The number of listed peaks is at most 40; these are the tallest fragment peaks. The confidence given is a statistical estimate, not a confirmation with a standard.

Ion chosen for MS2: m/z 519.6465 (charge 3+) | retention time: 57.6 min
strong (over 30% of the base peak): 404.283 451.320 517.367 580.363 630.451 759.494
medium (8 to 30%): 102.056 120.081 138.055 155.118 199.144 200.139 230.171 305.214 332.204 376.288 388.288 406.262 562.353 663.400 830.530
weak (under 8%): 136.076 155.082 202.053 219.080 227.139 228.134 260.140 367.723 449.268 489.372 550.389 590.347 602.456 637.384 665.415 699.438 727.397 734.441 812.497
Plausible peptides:
- [TMTpro]-VLIEAM[Oxidation]EK[TMTpro] 99%
Modifications: a TMTpro tag on the N-terminus, oxidation on M6 and a TMTpro tag on K8
Chemical formula: C57[13C]14H123N11[15N]4O20S
Monoisotopic mass: 1555.9141 Da
Mass error: +2.3 ppm
Explained intensity: 70%
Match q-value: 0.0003
Order not shown by the fragments: none
Fragment ions: {"y1+": 451.320, "y2+": 580.363, "y3+": 727.397, "b1+": 404.283, "b2+": 517.367, "b3+": 630.451, "b4+": 759.494, "b5+": 830.530, "y2-H2O+": 562.353, "y3-CH4SO+": 663.400, "y4-CH4SO+": 734.441, "a1+": 376.288, "a2+": 489.372, "a3+": 602.456, "int AM[Oxidation]": 219.080, "immonium E": 102.056, "intact tag": 305.214}

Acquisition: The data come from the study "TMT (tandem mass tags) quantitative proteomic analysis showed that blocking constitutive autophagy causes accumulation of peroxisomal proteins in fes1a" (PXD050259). The origin of the sample is Arabidopsis thaliana. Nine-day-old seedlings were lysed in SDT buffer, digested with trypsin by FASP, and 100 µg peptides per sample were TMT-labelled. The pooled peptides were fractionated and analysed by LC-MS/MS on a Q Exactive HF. Sample conditions: material: seedlings; medium: MS solid medium. Digestion protease: trypsin. The instrument was Q Exactive HF, and the fragmentation method was HCD.